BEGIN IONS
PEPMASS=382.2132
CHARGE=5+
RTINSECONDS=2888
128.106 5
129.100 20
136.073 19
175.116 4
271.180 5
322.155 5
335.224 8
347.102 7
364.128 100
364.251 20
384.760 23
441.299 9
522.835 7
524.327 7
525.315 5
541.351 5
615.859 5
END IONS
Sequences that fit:
1. C(cam)M(ox)LKGAADYLVKPLRR [highly likely, 90%]
Modifications: carbamidomethylation on C1 and oxidation on M2; Monoisotopic mass: 1906.0281 Da; Intensity explained: 36%; Bonds covered: 7 of 15; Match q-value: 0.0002; Neutral mass: 1906.030 Da
Assigned peaks:
175.116,y1
541.351,y4
271.180,y4++
335.224,y5++
384.760,y6++
441.299,y7++
522.835,y8++
615.859,y10++
524.327,y4-NH3
136.073,Y immonium

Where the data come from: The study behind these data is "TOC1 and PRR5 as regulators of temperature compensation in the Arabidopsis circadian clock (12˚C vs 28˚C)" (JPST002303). organism=Arabidopsis thaliana. The digestion used trypsin. Instrument: Orbitrap Exploris 480, HCD.